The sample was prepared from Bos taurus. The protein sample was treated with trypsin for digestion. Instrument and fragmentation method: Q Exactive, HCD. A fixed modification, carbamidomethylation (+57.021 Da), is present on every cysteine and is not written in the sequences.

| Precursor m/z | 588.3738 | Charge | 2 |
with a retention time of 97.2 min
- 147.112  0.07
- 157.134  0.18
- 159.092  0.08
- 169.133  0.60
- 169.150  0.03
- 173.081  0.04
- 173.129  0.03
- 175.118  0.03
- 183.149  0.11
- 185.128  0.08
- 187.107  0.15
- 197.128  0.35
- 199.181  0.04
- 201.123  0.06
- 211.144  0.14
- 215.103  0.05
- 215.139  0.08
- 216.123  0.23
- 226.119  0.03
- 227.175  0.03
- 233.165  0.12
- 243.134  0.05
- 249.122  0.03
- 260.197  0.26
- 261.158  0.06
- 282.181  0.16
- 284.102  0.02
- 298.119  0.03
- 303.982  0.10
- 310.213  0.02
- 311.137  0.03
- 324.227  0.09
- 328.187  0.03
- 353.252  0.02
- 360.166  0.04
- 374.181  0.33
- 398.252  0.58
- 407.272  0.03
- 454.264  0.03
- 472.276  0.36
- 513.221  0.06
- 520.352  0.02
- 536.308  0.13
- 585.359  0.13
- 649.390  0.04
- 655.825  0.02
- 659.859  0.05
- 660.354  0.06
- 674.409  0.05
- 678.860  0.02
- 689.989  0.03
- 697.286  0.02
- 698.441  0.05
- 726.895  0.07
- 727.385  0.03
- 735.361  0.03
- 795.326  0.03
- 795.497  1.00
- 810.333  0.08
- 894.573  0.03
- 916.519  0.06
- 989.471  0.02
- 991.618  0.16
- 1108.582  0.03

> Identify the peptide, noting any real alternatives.
ALPVPIIPDLK
How sure: 99%

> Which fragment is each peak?
147.112 -> y1; 157.134 -> a2; 169.133 -> internal PV-CO; 183.149 -> internal LP-CO; 185.128 -> b2; 197.128 -> internal PV; 199.181 -> internal II-CO; 211.144 -> internal LP; 227.175 -> internal II; 260.197 -> y2; 282.181 -> b3; 310.213 -> internal LPV; 324.227 -> internal PII; 398.252 -> y7++; 454.264 -> y4-H2O; 472.276 -> y4; 520.352 -> internal PVPII; 536.308 -> internal PIIPD; 585.359 -> y5; 649.390 -> internal PIIPDL; 698.441 -> y6; 795.497 -> y7; 894.573 -> y8; 991.618 -> y9

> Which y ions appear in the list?
y1, y2, y4, y5, y6, y7, y8 and y9.

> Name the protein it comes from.
High mobility group nucleosome binding domain 5 (HMGN5, A0A3Q1LWS9), residues 25 to 35 (not unique: other genes encoding it, 1).

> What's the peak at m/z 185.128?
m/z 185.128 is labelled b2, which refers to the first 2 residues (AL), charge 1+.